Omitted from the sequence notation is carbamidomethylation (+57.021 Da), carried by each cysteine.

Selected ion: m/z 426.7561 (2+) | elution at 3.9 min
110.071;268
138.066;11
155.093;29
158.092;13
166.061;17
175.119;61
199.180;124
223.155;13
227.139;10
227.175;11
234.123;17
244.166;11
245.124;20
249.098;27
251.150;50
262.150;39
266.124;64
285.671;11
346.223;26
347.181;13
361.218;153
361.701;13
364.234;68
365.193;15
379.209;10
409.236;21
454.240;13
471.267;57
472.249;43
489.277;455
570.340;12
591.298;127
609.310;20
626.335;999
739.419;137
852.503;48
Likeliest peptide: LLHQVSR
Confidence in the match: high
Close rivals: none in contention
Modifications: none | Chemical formula: C37H65N13O10 | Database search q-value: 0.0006
What each peak is: 110.071 (imm H), 158.092 (y1-17), 175.119 (y1), 199.180 (a2), 223.155 (int. LH-28), 227.175 (b2), 245.124 (y2-17), 251.150 (int. LH), 262.150 (y2), 266.124 (int. HQ), 346.223 (b3-18), 361.218 (y3), 361.701 (y6-17^2), 364.234 (b3), 365.193 (int. HQV), 379.209 (int. LHQ), 471.267 (y4-18), 472.249 (y4-17), 489.277 (y4), 609.310 (y5-17), 626.335 (y5), 739.419 (y6), 852.503 (precursor)

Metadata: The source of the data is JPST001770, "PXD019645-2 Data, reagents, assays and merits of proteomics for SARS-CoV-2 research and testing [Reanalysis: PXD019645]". For digestion, trypsin was used. Mass spectrometer used: Orbitrap Fusion Lumos.